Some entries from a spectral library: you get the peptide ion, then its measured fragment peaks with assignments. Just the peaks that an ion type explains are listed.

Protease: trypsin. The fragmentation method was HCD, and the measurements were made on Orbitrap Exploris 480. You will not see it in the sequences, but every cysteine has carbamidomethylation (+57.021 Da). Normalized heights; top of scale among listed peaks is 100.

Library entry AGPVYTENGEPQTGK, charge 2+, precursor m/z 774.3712
129.1022,37.10 [y1-H2O]
147.1129,22.22 [y1]
169.1335,66.26 [PV-CO internal]
197.1286,21.52 [PV internal]
204.1342,34.17 [y2]
226.1184,45.37 [b3]
297.1922,57.22 [a4]
305.1824,22.64 [y3]
325.1869,29.35 [b4]
460.2550,19.03 [a5]
488.2511,17.54 [b5]
530.2928,95.76 [y5]
710.3400,42.34 [y13++]
716.3545,24.17 [y7]
765.3652,82.39 [precursor-H2O++]
830.3969,30.94 [y8]
959.4453,35.82 [y9]
1060.4913,83.57 [y10]
1223.5538,100.00 [y11]
Confidence in the match: 99%

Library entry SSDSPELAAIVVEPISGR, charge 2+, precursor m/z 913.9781
175.1198,6.11 [y1]
227.1018,14.37 [PE internal]
340.1871,14.87 [PEL internal]
377.1301,14.26 [b4]
411.2214,8.26 [PELA internal]
482.2590,7.58 [PELAA internal]
529.3083,49.56 [y5]
595.3479,8.90 [PELAAI internal]
603.2236,11.82 [b6]
658.3514,37.93 [y6]
688.3130,6.14 [a7]
698.2939,10.38 [b7-H2O]
716.3083,15.03 [b7]
725.9177,11.22 [y14++]
757.4193,55.87 [y7]
769.3304,11.28 [b8-H2O]
787.3461,21.35 [b8]
840.3677,11.44 [b9-H2O]
856.4877,100.00 [y8]
858.3779,25.94 [b9]
969.5717,63.57 [y9]
971.4627,13.64 [b10]
1040.6083,89.07 [y10]
1070.5342,7.92 [b11]
1111.6458,77.41 [y11]
1224.7325,21.99 [y12]
1353.7844,6.79 [y13]
1450.8219,24.90 [y14]
Confidence in the match: 99%

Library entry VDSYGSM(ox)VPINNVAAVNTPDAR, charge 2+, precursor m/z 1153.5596
175.1190,3.51 [y1]
246.1559,11.21 [y2]
292.0963,3.51 [GSM(ox) internal]
391.1635,3.13 [GSM(ox)V internal]
458.2357,15.78 [y4]
538.2974,3.63 [PINNV internal]
559.2840,8.07 [y5]
673.3260,23.35 [y6]
692.2845,3.02 [b7-CH4SO]
726.3836,4.81 [y14++]
738.2758,8.73 [b7-H2O]
756.2859,13.73 [b7]
772.3948,12.37 [y7]
775.9175,2.42 [y15++]
791.3539,4.25 [b8-CH4SO]
827.3609,4.92 [a8]
837.3452,8.86 [b8-H2O]
843.4316,13.98 [y8]
855.3546,15.25 [b8]
914.4680,20.08 [y9]
1013.5369,5.26 [y10]
1121.5621,3.14 [precursor-CH4SO++]
1127.5815,7.75 [y11]
1241.6232,10.68 [y12]
1354.7054,2.55 [y13]
1392.6462,3.00 [b13]
1434.7377,7.05 [y14-NH3]
1451.7610,100.00 [y14]
1550.8281,8.86 [y15]
Confidence in the match: 99%

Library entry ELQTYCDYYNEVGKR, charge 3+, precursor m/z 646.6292
101.0709,52.95 [imm(Q)]
102.0550,16.75 [a1]
133.0430,17.45 [imm(C(cam))]
136.0756,89.78 [imm(Y)]
175.1189,27.84 [y1]
215.1388,100.00 [a2]
225.1233,24.67 [b2-H2O]
353.1813,22.99 [b3-H2O]
360.2349,26.32 [y3]
439.1283,15.76 [YCD internal]
459.3055,16.48 [y4]
572.2778,16.01 [y9++]
652.2916,56.92 [y10++]
702.3896,42.20 [y6]
733.8218,35.15 [y11++]
784.3446,37.21 [y12++]
839.3715,16.89 [y13-H2O++]
839.8656,39.37 [y13-NH3++]
865.4508,37.85 [y7]
1028.5161,23.92 [y8]
1143.5439,26.43 [y9]
1303.5698,22.43 [y10]
Confidence in the match: 99%